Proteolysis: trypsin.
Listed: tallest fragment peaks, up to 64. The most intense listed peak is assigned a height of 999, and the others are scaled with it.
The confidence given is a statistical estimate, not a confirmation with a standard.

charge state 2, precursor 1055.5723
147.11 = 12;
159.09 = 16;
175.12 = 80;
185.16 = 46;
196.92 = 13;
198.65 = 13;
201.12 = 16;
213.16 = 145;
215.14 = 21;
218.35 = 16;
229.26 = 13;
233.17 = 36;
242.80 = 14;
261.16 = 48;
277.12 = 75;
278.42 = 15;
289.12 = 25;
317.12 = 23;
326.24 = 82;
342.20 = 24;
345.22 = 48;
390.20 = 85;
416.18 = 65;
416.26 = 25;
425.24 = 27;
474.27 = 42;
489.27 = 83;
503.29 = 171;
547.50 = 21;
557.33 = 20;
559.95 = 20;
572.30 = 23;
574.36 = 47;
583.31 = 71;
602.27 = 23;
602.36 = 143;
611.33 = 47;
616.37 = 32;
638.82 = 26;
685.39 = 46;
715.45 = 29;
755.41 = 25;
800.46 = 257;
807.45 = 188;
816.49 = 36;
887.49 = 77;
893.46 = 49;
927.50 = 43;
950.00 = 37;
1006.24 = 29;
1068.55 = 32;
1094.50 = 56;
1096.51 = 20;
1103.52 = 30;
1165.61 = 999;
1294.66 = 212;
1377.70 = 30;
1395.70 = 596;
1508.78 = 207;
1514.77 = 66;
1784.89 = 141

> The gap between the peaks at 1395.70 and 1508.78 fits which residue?
The gap comes to 113.08. The residue that fits is leucine or isoleucine (L/I), residue mass 113.08.

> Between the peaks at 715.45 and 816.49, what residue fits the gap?
Here the gap is 101.04, a match for threonine (T) with its residue mass of 101.05.

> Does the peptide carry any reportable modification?
None to report.

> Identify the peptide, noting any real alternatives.
VLIFEITEPNFPVHEAVR
Posterior probability: 99%
Alternative assignments: none

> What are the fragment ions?
* 1165.61 = y10
* 1395.70 = y12
* 1294.66 = y11
* 1508.78 = y13
* 807.45 = y7
* 213.16 = b2
* 602.36 = b5
* 1784.89 = y15
* 390.20 = int(IFE)
* 326.24 = b3
* 175.12 = y1
* 277.12 = int(FE)
* 583.31 = y10++
* 345.22 = y3
* 261.16 = int(IF)
* 611.33 = y5
* 574.36 = a5
* 185.16 = a2
* 474.27 = y4
* 816.49 = b7
* 233.17 = int(IF-CO)
* 1068.55 = y9
* 1377.70 = y12-H2O
* 715.45 = b6
* 638.82 = y11-H2O++
* 215.14 = int(IT)

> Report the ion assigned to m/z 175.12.
m/z 175.12 corresponds to y1, i.e. the last residue (R), charge 1+.

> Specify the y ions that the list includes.
y1, y3, y4, y5, y7, y9, y10, y11, y12, y13 and y15.

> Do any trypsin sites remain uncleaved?
No site was missed.

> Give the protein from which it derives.
DNA-damage-repair/toleration protein 111 (DRT111, P42698), residues 317 to 334; it is shared, with other genes numbering 2.